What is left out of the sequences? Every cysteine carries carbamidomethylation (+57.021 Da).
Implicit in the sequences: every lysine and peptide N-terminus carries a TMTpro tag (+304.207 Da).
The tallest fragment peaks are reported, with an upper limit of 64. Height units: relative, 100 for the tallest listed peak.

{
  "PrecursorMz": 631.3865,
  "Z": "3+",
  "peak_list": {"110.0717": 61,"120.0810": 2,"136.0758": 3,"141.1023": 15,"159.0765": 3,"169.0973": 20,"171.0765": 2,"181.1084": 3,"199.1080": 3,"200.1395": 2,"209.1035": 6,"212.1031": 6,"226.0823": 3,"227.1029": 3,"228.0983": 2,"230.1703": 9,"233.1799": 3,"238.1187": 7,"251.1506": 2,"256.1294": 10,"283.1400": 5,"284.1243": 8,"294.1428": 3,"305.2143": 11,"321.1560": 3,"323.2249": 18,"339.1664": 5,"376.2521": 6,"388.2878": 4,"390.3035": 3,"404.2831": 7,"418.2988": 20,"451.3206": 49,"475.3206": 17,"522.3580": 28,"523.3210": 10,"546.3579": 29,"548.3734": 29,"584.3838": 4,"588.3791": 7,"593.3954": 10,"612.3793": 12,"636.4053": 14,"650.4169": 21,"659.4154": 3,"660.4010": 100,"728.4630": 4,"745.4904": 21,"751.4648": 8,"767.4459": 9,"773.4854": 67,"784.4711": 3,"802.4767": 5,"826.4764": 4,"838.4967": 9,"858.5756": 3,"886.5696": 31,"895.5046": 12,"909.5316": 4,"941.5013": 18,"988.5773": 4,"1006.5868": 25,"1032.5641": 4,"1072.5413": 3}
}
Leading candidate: LQNIIPASTGAAK (very high)
Formula: C72[13C]14H148N18[15N]4O24
Theoretical neutral mass: 1891.1388 Da
Mass error: -0.6 ppm
Intensity explained: 60%
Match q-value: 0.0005
Protein's organism: Homo sapiens
Cleavage: one end was not made by the enzyme
Residues whose order the peaks leave open: none
Peak annotations:
m/z 451.3206: y1 +K
m/z 522.3580: y2 +A
m/z 593.3954: y3 +A
m/z 650.4169: y4 +G
m/z 751.4648: y5 +T
m/z 838.4967: y6 +S
m/z 909.5316: y7 +A
m/z 1006.5868: y8 +P
m/z 418.2988: b1 +L
m/z 546.3579: b2 +Q
m/z 660.4010: b3 +N
m/z 773.4854: b4 +I
m/z 886.5696: b5 +I
m/z 988.5773: y8-H2O
m/z 390.3035: a1
m/z 745.4904: a4
m/z 858.5756: a5
m/z 141.1023: PA-CO internal
m/z 159.0765: AS internal
m/z 169.0973: PA internal
m/z 238.1187: PAS-H2O internal
m/z 256.1294: PAS internal
m/z 305.2143: intact tag

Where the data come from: Material from Homo sapiens was analysed. The peptides result from digestion with trypsin. Measured on Q Exactive HF-X. Multiply charged fragments may be listed at their singly charged m/z, since the data were charge-deconvoluted.